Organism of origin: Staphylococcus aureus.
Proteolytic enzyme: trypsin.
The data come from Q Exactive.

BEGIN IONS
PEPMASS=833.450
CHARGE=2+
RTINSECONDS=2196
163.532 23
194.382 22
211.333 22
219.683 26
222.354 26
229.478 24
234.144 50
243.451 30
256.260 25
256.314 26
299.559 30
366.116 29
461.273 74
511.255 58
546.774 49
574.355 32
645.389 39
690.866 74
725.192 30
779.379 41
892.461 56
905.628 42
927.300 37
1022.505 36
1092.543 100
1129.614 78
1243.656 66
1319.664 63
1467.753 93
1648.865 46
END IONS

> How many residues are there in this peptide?
16 residues.

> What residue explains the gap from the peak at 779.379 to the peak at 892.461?
The interval measures 113.082 and matches leucine or isoleucine (L/I), residue mass 113.084.

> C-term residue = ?
K, lysine.

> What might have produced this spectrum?
  VVSHNGNAIEAINISK, probability 99%

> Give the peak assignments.
234.144 -> y2, 461.273 -> y4, 511.255 -> b10++, 546.774 -> b11++, 574.355 -> y5, 645.389 -> y6, 690.866 -> y13++, 779.379 -> b8, 892.461 -> b9, 1092.543 -> b11, 1129.614 -> y11, 1243.656 -> y12, 1319.664 -> b13, 1467.753 -> y14